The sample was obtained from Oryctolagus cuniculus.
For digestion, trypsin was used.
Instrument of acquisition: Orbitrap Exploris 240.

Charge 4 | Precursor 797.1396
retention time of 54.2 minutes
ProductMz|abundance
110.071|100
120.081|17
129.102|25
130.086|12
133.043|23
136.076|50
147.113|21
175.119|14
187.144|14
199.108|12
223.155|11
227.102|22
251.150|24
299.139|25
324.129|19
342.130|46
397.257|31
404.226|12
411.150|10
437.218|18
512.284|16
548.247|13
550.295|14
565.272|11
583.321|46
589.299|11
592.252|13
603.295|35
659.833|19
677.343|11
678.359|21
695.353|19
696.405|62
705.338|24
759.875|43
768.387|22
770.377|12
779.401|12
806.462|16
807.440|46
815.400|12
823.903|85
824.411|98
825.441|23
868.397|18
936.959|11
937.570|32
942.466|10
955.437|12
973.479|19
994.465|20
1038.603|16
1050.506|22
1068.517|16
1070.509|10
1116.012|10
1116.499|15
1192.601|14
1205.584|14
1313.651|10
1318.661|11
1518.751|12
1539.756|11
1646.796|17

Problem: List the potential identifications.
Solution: YYQHLYSIHLAEQPEDC[+57.0215]TLQLADHIK 99%

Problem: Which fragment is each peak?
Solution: {"immonium H": 110.07, "y1-H2O": 129.10, "y1-NH3": 130.09, "immonium C(cam)": 133.04, "immonium Y": 136.08, "y1": 147.11, "int PE-CO": 199.11, "int HL-CO": 223.16, "int PE": 227.10, "int HL": 251.15, "a2": 299.14, "int ADH": 324.13, "int PED": 342.13, "y3": 397.26, "y7-NH3^2": 404.23, "int LADH": 437.22, "y4": 512.28, "y5": 583.32, "b4": 592.25, "b9^2": 603.30, "b10^2": 659.83, "a5": 677.34, "b11^2": 695.35, "y6": 696.41, "b5": 705.34, "b12^2": 759.88, "y13^2": 770.38, "y7-H2O": 806.46, "y7-NH3": 807.44, "b13-NH3^2": 815.40, "b13^2": 823.90, "b13^2 13C": 824.41, "b6": 868.40, "b15^2": 936.96, "b7": 955.44, "b16^2": 994.47, "y9": 1038.60, "b8-H2O": 1050.51, "b8": 1068.52, "b18-H2O^2": 1116.01, "b18-NH3^2": 1116.50, "b9": 1205.58, "y11": 1313.65, "b10": 1318.66, "b12": 1518.75, "y13": 1539.76, "b13": 1646.80}

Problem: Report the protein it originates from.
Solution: Dynactin subunit 1 (DCTN1, G1T926), residues 726 to 751.

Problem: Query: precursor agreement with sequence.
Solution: The error is +0.2 ppm relative to the theoretical m/z of 797.1395.

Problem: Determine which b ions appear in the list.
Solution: b4, b5, b6, b7, b8, b9, b10, b11, b12, b13, b15 and b16.